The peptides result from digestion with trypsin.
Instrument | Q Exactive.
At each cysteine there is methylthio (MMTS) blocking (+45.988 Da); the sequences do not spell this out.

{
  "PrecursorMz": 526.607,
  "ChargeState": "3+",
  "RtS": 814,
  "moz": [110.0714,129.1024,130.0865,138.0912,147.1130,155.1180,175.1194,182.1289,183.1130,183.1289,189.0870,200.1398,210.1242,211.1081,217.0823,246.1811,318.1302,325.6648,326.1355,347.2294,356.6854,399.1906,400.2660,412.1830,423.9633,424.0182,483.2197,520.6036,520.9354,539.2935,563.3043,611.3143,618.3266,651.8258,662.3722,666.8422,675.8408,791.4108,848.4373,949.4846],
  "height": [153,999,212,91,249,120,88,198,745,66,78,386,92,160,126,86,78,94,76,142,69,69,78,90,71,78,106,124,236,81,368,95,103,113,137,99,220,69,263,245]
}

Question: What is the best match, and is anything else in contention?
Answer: {"QVDSAKTGEVSETVK": "very strong, 99%"}

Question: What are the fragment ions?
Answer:
ion	m/z
y1-H2O	129.1024
y1-NH3	130.0865
y1	147.1130
int. SE-CO	189.0870
a2	200.1398
b2-H2O	210.1242
b2-NH3	211.1081
int. SE	217.0823
y2	246.1811
int. SET	318.1302
b3-NH3	326.1355
y3	347.2294
b7-H2O²⁺	356.6854
b4-H2O	412.1830
b5-H2O	483.2197
precursor-H2O³⁺	520.6036
precursor-NH3³⁺	520.9354
y10²⁺	539.2935
y5	563.3043
b6-H2O	611.3143
y12²⁺	618.3266
y6	662.3722
y13-H2O²⁺	666.8422
y13²⁺	675.8408
y7	791.4108
y8	848.4373
y9	949.4846

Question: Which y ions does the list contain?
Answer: y1, y2, y3, y5, y6, y7, y8, y9, y10, y12 and y13.

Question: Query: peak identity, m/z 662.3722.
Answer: You are looking at y6 at m/z 662.3722, which corresponds to the last 6 residues (VSETVK), charge 1+.

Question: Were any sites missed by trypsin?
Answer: 1 skipped, after K6.

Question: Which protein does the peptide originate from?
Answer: Uncharacterized protein LOC108253232 (LOC108253232, A0A3Q0JB07), residues 92 to 106; the same sequence is also encoded elsewhere (other genes: 2).